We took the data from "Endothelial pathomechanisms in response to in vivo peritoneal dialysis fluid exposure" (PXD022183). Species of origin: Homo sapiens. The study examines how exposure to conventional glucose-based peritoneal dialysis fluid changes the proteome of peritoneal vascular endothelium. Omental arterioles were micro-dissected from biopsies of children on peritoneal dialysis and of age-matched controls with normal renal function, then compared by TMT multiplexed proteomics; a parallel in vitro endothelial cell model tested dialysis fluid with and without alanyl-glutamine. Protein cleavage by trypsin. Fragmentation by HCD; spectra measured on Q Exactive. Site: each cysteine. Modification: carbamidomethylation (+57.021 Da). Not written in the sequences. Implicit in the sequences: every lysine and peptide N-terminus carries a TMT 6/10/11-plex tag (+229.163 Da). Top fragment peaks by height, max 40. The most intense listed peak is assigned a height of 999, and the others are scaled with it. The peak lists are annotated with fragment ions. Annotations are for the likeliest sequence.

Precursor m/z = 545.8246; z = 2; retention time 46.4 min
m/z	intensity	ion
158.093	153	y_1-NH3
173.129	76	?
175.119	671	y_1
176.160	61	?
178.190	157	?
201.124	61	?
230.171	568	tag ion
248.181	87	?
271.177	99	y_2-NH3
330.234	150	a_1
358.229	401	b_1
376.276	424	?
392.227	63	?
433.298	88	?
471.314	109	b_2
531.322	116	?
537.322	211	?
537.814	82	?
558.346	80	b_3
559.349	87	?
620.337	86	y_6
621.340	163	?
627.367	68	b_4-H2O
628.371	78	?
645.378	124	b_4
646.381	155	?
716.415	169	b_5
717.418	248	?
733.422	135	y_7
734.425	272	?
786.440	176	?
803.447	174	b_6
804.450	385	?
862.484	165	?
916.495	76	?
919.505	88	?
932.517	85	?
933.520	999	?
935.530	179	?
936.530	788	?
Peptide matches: {"QISSASLR": "confident, 99%"}
Chemical formula: C43[13C]4H84N13[15N]O15 | Calculated monoisotopic mass: 1089.6345 Da | Bonds covered: 7 of 7 | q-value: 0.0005 | Measured neutral mass: 1089.635 Da